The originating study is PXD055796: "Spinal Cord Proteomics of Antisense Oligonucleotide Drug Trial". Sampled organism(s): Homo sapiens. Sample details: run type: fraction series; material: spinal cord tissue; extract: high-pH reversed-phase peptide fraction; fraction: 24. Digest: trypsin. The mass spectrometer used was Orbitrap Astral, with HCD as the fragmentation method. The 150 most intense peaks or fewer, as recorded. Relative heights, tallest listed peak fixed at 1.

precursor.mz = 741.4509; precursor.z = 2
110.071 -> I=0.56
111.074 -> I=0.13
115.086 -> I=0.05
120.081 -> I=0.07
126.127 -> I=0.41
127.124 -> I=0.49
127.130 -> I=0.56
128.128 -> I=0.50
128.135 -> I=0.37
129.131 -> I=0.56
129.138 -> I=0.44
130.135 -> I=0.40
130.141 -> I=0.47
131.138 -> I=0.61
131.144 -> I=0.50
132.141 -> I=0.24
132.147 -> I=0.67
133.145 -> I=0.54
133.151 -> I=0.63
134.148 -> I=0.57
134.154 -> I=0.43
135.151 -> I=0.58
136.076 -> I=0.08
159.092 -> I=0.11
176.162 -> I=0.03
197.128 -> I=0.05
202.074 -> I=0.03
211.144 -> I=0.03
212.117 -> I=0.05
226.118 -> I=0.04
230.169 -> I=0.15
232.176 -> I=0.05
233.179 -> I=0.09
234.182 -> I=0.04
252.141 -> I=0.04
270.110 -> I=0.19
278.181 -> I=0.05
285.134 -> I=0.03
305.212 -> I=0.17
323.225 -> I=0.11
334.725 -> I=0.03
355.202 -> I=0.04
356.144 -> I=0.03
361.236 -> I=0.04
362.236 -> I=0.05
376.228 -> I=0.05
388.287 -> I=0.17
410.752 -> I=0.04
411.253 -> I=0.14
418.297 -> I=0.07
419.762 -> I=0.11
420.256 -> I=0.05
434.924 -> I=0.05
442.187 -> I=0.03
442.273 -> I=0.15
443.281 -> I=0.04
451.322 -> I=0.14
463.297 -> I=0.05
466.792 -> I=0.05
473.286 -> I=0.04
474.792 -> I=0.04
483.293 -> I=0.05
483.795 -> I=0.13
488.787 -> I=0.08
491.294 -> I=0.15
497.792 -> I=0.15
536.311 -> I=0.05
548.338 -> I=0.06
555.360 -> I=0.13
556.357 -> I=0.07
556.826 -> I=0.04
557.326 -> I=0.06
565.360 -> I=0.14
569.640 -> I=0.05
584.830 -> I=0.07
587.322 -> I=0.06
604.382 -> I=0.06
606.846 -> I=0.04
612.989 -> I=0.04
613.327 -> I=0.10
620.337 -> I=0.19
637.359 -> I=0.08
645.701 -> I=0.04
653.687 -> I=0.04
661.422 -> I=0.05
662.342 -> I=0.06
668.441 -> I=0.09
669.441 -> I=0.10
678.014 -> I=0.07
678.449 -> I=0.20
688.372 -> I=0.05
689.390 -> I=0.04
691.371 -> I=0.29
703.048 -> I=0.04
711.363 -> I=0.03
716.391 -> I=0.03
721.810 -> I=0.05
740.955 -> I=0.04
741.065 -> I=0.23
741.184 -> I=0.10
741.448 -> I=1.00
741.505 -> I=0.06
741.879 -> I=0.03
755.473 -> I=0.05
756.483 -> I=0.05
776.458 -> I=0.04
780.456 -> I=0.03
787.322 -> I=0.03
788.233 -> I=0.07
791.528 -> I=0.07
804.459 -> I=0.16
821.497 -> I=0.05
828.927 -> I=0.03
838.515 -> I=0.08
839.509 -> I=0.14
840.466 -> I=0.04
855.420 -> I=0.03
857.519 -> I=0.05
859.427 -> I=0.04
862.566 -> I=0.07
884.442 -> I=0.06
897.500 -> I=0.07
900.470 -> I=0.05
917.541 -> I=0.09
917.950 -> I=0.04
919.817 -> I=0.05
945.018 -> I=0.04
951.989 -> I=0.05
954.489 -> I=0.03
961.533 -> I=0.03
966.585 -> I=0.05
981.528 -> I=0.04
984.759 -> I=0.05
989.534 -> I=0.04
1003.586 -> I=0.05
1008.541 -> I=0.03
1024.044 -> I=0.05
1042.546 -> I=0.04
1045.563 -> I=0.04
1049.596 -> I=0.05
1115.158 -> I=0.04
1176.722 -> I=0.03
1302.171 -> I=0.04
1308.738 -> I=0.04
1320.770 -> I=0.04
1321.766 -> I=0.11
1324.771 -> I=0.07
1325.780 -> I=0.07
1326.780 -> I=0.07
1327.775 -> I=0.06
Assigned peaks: 126.13 -> reporter, 127.12 -> reporter, 127.13 -> reporter, 128.13 -> reporter, 128.14 -> reporter, 129.13 -> reporter, 129.14 -> reporter, 130.14 -> reporter, 130.14 -> reporter, 131.14 -> reporter, 131.14 -> reporter, 132.14 -> reporter, 132.15 -> reporter, 133.15 -> reporter, 133.15 -> reporter, 134.15 -> reporter, 134.15 -> reporter, 135.15 -> reporter, 159.09 -> W immonium, 305.21 -> cleaved tag, 451.32 -> y1, 463.30 -> a1, 491.29 -> b1, 548.34 -> y2-NH3, 565.36 -> y2, 620.34 -> b2, 661.42 -> y3-NH3, 678.45 -> y3, 691.37 -> b3, 741.45 -> precursor²⁺, 776.46 -> a4, 791.53 -> y4, 804.46 -> b4, 862.57 -> y5, 917.54 -> b5
Top hit: [+304.2071]-WEALLNK[+304.2071] 99%
Modified residues: a TMTpro tag on the N-terminus and a TMTpro tag on K7; Mass error: -1.8 ppm; Protein match: Dystonin (DST, Q03001); Location: 5482-5488; Organism: Homo sapiens; Order taken from the database: none